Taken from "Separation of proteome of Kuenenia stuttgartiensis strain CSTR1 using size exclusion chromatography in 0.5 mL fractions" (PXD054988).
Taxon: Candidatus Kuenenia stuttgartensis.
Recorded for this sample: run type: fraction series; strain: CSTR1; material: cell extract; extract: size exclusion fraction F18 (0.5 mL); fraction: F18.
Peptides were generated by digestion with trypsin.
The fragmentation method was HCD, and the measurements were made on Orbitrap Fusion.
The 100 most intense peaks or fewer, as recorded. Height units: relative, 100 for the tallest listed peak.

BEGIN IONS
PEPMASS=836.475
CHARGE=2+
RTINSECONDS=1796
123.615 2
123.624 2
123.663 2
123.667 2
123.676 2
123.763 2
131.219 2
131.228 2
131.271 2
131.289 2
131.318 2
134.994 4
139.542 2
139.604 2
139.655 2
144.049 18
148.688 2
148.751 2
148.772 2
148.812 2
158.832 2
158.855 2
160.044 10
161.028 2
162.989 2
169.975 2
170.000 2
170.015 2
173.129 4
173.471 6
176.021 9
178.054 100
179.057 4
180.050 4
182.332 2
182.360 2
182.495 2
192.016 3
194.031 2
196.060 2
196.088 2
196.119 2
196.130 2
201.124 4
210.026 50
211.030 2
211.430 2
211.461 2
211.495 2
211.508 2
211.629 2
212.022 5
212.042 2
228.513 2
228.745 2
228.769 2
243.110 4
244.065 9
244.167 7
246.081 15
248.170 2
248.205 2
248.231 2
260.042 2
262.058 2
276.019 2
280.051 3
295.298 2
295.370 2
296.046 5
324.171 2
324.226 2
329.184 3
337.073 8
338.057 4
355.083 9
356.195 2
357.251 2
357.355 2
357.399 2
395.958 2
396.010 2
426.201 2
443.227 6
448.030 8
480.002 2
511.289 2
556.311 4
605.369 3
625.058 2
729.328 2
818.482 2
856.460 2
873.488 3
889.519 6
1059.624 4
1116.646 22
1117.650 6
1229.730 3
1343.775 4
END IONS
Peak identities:
244.167: y2 +PK
357.251: y3 +L
605.369: y5 +TF
818.482: y7 +NV
889.519: y8 +A
1059.624: y10 +GI
1116.646: y11 +G
1229.730: y12 +I
1343.775: y13 +N
201.124: b2 +SL
329.184: b3 +Q
443.227: b4 +N
556.311: b5 +I
426.201: b4-NH3
173.129: a2
1117.650: y11 isotope
Sequences that fit:
* SLQNIGGIANVTFLPK, probability 99%
Modifications: none | Formula: C76H126N20O22 | Share of listed intensity explained: 17% | Cleavages seen: 10 of 15 | From protein: Anhydro-N-acetylmuramic acid kinase (anmK, Q1PWE6) | Organism: Kuenenia stuttgartiensis | Precursor neutral mass: 1670.935 Da | Order taken from the database: S1-L2, G7-I8, N10-V11, T12-F13, P15-K16